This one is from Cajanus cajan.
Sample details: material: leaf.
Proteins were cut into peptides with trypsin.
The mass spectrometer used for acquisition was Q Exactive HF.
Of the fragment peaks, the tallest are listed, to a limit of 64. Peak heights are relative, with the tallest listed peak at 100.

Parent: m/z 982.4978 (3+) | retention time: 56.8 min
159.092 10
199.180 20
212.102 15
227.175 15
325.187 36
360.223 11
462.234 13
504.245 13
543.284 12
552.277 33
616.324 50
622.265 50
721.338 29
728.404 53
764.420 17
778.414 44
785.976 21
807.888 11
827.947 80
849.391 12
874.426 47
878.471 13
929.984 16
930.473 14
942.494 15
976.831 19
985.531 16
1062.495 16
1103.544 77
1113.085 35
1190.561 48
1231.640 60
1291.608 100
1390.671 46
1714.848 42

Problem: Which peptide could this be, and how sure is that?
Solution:
1. RKEEGKPYDKPNIVTGANVQVC(+57.02)WEK 90%

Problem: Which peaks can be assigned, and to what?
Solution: 159.09: W immonium, 212.10: int PN, 325.19: int PNI, 462.23: y3, 504.25: int KPYD, 543.28: b4, 552.28: b9 2+, 616.32: b10 2+, 622.27: y4, 721.34: y5, 728.40: b6, 778.41: b13 2+, 827.95: b14 2+, 849.39: y6, 878.47: b15 2+, 930.47: y24 3+, 942.49: b17 2+, 976.83: precursor-NH3 3+, 1062.50: y8, 1103.54: b9, 1113.09: b20 2+, 1190.56: y10, 1231.64: b10, 1291.61: y11, 1390.67: y12, 1714.85: y15